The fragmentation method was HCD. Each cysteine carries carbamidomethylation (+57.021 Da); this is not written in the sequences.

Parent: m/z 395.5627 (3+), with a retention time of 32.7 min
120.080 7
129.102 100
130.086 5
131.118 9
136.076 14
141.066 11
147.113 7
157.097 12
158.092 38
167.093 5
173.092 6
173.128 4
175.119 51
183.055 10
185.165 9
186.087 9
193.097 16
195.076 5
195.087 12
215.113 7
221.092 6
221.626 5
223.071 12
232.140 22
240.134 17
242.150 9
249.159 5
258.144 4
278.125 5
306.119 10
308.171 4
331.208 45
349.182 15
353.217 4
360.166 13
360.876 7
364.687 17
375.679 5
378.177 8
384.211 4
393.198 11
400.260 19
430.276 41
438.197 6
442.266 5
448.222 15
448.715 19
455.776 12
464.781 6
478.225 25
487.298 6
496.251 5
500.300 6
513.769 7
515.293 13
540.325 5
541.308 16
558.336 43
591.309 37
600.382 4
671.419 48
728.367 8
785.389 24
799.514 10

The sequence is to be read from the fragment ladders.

Taking the precursor at m/z 395.5627 with its charge of 3+, we get a neutral mass of 1183.666 Da.

From the C-terminus, the y series, with water plus one proton (19.018) as its origin:
y1 175.119: +156.101 = R
y2 232.140: +57.021 = G
y3 331.208: +99.068 = V
y4 430.276: +99.068 = V
y5 558.336: +128.060 = Q
y6 671.419: +113.083 = L/I
y7 799.514: +128.095 = K
How far from the last y ion to MH+? 385.16 = a gap, left open

Sequence with mass gaps: <385.16>KLQVVGR. L = Leu or Ile.

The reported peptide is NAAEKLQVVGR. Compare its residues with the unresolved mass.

Gap 385.16 -> NAAE (385.160)
The peptide's calculated mass is 1183.667 Da.

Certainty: 99%
Labelled peaks:
175.12 → y(1)
232.14 → y(2)
331.21 → y(3)
430.28 → y(4)
558.34 → y(5)
671.42 → y(6)
799.51 → y(7)
400.26 → y(7)++
464.78 → y(8)++
500.30 → y(9)++
186.09 → b(2)
215.11 → y(2)-NH3
541.31 → y(5)-NH3
455.78 → y(8)-H2O++
496.25 → b(5)-H2O
158.09 → a(2)
442.27 → int(AEKL)